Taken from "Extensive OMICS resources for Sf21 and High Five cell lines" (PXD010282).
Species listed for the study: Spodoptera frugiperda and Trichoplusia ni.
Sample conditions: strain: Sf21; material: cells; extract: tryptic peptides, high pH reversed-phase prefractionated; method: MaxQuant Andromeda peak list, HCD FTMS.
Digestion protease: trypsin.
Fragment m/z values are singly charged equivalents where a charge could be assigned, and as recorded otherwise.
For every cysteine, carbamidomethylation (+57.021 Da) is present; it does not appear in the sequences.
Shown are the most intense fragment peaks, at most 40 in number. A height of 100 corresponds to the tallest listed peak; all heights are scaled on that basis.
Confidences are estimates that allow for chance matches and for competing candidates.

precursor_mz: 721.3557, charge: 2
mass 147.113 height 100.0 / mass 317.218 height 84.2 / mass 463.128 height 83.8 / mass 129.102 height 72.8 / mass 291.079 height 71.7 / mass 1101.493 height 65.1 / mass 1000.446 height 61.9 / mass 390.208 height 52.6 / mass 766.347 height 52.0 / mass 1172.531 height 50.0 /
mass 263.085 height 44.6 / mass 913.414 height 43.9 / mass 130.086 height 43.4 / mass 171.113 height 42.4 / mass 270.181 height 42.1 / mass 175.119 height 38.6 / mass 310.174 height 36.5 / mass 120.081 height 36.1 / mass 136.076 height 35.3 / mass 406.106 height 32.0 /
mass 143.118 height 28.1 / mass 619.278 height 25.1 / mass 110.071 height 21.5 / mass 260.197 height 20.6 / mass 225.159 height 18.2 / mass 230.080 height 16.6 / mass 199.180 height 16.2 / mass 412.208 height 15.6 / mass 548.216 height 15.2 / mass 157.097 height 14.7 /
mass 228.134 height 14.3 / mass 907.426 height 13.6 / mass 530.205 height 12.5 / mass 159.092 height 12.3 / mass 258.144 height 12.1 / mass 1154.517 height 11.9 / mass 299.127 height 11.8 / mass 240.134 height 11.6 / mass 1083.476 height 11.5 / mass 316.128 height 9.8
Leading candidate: LGVATSFFNDTNR - 99%
Mods: none | Calculated monoisotopic mass: 1440.6997 Da | Explained intensity: 47% | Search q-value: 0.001 | Order taken from the database: L1-G2, N9-D10, T11-N12
Marked peaks: {"internal GV-CO": 129.102, "y9": 1101.493, "y8": 1000.446, "y3": 390.208, "y6": 766.347, "y10": 1172.531, "y7": 913.414, "b2": 171.113, "b3": 270.181, "y1": 175.119, "imm. F": 120.081, "a2": 143.118, "y5": 619.278, "internal GV": 157.097, "internal GVA": 228.134, "y10-H2O": 1154.517, "y9-H2O": 1083.476}